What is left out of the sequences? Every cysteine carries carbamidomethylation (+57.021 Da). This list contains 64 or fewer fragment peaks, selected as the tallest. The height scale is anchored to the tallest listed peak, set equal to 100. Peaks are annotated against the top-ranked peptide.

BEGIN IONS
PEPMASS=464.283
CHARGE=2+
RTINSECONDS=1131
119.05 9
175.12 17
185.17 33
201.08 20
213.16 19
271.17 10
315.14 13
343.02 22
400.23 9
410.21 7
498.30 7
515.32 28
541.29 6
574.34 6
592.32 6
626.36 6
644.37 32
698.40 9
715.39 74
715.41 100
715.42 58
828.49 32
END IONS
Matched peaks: y1 175.12, a2 185.17, b2 213.16, y2-NH3 271.17, y4-NH3 498.30, y4 515.32, y5-H2O 626.36, y5 644.37, y6-NH3 698.40, y6 715.41, y7 828.49
ID: VLAENLLR
Assignment confidence: 0.99
Chemical formula: C41H74N12O12; Monoisotopic mass: 926.5549 Da; Backbone bonds with an ion: 5 of 7; Residues the ladder does not order: N5-L7

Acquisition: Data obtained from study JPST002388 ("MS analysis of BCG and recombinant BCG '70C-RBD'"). Protease: trypsin. What were the spectra measured on? TripleTOF 5600.